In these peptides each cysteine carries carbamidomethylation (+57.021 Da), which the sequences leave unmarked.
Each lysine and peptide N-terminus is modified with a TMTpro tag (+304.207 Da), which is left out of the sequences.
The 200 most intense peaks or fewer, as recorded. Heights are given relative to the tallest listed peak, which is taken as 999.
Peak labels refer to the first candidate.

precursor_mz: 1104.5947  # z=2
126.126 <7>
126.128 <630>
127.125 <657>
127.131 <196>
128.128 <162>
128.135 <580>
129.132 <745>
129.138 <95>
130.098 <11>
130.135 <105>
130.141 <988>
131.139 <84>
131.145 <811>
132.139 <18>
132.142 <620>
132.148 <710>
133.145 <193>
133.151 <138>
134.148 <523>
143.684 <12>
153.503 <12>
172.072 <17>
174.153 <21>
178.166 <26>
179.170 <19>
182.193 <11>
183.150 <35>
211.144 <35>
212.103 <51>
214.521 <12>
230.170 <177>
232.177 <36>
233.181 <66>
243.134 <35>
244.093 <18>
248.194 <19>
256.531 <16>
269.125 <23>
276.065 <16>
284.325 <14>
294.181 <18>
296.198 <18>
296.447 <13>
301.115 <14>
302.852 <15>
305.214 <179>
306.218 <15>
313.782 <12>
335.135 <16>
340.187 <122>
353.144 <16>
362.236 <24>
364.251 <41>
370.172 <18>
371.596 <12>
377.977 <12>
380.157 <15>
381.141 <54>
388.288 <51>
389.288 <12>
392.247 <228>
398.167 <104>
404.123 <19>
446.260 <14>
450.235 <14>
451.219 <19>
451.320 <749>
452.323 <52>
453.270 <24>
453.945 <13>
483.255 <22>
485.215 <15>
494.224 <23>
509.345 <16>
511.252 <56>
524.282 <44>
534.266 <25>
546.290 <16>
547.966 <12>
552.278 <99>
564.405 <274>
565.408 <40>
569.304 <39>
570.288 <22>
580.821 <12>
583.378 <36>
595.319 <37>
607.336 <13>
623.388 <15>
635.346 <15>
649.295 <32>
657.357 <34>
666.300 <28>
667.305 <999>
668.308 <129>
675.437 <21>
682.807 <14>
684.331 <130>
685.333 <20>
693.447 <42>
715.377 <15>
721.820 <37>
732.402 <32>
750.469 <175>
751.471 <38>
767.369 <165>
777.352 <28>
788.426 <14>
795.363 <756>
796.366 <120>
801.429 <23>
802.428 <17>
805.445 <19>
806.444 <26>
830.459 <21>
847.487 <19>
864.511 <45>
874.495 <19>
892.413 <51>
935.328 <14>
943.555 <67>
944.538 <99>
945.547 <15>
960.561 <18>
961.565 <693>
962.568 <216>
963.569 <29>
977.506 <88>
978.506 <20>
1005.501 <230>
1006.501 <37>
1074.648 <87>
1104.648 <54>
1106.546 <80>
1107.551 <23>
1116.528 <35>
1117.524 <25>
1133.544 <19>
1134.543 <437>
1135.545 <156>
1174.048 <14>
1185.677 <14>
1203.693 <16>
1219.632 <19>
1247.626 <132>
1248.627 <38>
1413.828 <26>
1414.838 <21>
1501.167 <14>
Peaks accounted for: 451.320 [y1], 564.405 [y2], 693.447 [y3], 750.469 [y4], 864.511 [y5], 961.565 [y6], 1074.648 [y7], 1203.693 [y8], 1413.828 [y10], 392.247 [b1], 552.278 [b2], 667.305 [b3], 795.363 [b4], 892.413 [b5], 1005.501 [b6], 1134.543 [b7], 1247.626 [b8], 675.437 [y3-H2O], 847.487 [y5-NH3], 943.555 [y6-H2O], 944.538 [y6-NH3], 1185.677 [y8-H2O], 534.266 [b2-H2O], 649.295 [b3-H2O], 777.352 [b4-H2O], 1116.528 [b7-H2O], 364.251 [a1], 524.282 [a2], 767.369 [a4], 977.506 [a6], 1106.546 [a7], 1219.632 [a8], 172.072 [internal NG], 183.150 [internal PL-CO], 211.144 [internal PL], 212.103 [internal PN], 243.134 [internal LE], 244.093 [internal DQ], 269.125 [internal PNG], 276.065 [internal CD], 301.115 [internal NGE], 340.187 [internal PLE], 398.167 [internal PNGE], 404.123 [internal CDQ], 453.270 [internal PLEI], 511.252 [internal PNGEI], 305.214 [tag ion], 126.126 [tag reporter], 126.128 [tag reporter], 127.125 [tag reporter], 127.131 [tag reporter], 128.128 [tag reporter], 128.135 [tag reporter], 129.132 [tag reporter], 129.138 [tag reporter], 130.135 [tag reporter], 130.141 [tag reporter], 131.139 [tag reporter], 131.145 [tag reporter], 132.139 [tag reporter], 132.142 [tag reporter], 132.148 [tag reporter], 133.145 [tag reporter], 133.151 [tag reporter], 134.148 [tag reporter], 306.218 [tag ion M+1], 452.323 [y1 M+1], 565.408 [y2 M+1], 668.308 [b3 M+1], 751.471 [y4 M+1], 796.366 [b4 M+1], 945.547 [y6-NH3 M+1], 962.568 [y6 M+1], 963.569 [y6 M+2], 978.506 [a6 M+1], 1006.501 [b6 M+1], 1107.551 [a7 M+1], 1117.524 [b7-H2O M+1], 1135.545 [b7 M+1], 1248.627 [b8 M+1], 1414.838 [y10 M+1]
Top candidate: SCDQPLEIPNGEIK - very strong, 99%
Formula: C83[13C]14H160N20[15N]4O31S; Calculated mass: 2207.1753 Da; Cleavages seen: 13 of 13; Protein match: Complement factor H (Cfh, Q91YB6); Position in protein: 628-641; Taxon: Rattus norvegicus; Observed mass: 2207.175 Da

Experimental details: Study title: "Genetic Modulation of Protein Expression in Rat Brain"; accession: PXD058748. The analysed material came from Rattus norvegicus. Experimental condition: material: whole brain. Protein digestion was performed with trypsin. Setup: Orbitrap Fusion, HCD.